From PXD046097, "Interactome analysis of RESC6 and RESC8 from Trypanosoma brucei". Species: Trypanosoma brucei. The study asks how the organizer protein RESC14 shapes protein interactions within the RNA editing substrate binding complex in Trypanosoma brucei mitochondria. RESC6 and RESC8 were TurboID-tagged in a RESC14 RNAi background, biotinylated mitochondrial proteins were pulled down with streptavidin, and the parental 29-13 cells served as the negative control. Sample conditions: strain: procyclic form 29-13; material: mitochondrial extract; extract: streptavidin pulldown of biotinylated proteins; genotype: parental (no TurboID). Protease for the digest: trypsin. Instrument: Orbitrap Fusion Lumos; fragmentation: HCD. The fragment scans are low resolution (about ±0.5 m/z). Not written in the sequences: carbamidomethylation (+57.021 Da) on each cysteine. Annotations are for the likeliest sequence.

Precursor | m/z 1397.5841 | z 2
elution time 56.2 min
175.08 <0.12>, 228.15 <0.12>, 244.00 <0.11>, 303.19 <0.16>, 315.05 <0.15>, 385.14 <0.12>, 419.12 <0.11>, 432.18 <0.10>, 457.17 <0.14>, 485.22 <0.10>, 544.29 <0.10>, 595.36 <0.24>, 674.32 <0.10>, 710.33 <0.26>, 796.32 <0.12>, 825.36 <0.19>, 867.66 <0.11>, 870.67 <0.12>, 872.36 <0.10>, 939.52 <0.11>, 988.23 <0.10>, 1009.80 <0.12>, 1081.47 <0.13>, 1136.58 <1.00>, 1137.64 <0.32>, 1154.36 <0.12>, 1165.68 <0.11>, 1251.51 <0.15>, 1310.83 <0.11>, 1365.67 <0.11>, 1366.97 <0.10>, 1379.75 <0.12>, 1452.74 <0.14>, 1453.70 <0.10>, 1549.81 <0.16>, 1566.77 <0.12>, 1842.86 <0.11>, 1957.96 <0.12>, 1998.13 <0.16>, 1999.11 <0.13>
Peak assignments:
m/z 175.08: y1 +R
m/z 303.19: y2 +Q
m/z 432.18: y3 +E
m/z 595.36: y4 +Y
m/z 710.33: y5 +D
m/z 825.36: y6 +D
m/z 1136.58: y9 +PTL
m/z 1251.51: y10 +D
m/z 1365.67: y11 +N
m/z 1452.74: y12 +S
m/z 1566.77: y13 +N
m/z 1842.86: y15 +EF
m/z 1957.96: y16 +D
m/z 674.32: b6
m/z 1081.47: b9 +YDE
m/z 457.17: b4-NH3
m/z 1137.64: y9 M+1
m/z 1453.70: y12 M+1
Putative peptide: LDMNEAYDEFNSNDPTLDDYEQR
Confidence: secure, 99%
Elemental formula: C117H168N30O48S | Calculated monoisotopic mass: 2793.1348 Da | Precursor error: +6.7 ppm | Taxon: Trypanosoma brucei | Residues the ladder does not order: L1-A6, P15-L17